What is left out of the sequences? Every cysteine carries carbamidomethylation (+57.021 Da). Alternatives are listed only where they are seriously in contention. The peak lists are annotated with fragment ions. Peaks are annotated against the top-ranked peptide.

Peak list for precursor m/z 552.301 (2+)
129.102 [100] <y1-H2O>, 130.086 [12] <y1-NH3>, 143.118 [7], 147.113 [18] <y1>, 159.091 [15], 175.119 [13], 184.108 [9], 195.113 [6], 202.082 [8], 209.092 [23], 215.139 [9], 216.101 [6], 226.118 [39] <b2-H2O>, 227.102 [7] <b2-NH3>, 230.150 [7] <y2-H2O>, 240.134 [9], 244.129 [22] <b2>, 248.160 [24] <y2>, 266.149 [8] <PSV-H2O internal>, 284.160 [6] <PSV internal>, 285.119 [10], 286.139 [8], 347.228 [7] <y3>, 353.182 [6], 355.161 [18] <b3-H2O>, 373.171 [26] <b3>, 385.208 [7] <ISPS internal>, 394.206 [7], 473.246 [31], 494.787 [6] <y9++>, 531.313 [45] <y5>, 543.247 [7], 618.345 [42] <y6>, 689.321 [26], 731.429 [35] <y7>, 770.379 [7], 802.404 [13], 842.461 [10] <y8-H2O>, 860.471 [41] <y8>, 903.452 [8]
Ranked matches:
- DKEISPSVTK	very high, 99%
Mods: none
Elemental formula: C47H82N12O18
Intensity explained: 68%
Backbone bonds with an ion: 8 of 9
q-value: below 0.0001
Protein: RING1 and YY1-binding protein (RYBP, Q8N488)
Location: 95-104
Order not shown by the fragments: P6-S7

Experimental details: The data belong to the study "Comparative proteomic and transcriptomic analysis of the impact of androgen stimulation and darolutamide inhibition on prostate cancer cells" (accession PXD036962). This one is from Homo sapiens. Sample conditions: strain: VCaP; material: prostate cancer cell line. The protein sample was treated with trypsin for digestion. The instrument in this experiment was Q Exactive Plus; ions were fragmented by HCD.